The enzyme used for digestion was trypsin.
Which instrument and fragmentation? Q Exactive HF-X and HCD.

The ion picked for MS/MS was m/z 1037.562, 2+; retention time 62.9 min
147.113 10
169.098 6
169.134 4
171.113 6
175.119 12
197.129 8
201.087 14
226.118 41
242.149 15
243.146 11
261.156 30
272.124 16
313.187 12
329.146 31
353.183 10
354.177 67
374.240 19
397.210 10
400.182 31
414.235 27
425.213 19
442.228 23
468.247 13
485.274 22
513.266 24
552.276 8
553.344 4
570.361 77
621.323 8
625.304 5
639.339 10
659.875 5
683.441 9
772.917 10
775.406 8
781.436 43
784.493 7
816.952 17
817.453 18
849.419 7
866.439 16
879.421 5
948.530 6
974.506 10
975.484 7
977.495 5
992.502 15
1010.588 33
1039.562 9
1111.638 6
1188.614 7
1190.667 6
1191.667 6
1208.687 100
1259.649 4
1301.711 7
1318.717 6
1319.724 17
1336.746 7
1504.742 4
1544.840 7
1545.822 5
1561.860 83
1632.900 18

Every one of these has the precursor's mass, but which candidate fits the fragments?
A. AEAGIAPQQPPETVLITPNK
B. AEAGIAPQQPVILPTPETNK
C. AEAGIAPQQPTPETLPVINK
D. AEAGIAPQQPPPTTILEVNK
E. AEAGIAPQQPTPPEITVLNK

AEAGIAPQQPTPETLPVINK, option C.

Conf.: confident
Matched peaks: y11 (1208.687); y14 (1561.860); y5 (570.361); internal-PQQ (354.177); y14^2 (781.436); internal-PQ (226.118); y9 (1010.588); b4 (329.146); y2 (261.156); a5 (414.235); b6 (513.266); b5 (442.228); a6 (485.274); y3 (374.240); internal-APQQ (425.213); y15^2 13C (817.453); y15 (1632.900); y12-NH3 (1319.724); y15^2 (816.952); b9 (866.439); b3 (272.124); internal-AGI (242.149); b2 (201.087); internal-AGIA (313.187); y2-H2O (243.146); y14-NH3^2 (772.917); internal-PTPETL (639.339); y1 (147.113); y6 (683.441); internal-PQQPT (552.276); internal-PV (197.129); y7 (784.493); y14-NH3 (1544.840); y12 (1336.746); y10 (1111.638); y11-NH3 (1191.667); internal-GI (171.113); internal-AP (169.098); y12-H2O^2 (659.875); internal-PV-CO (169.134)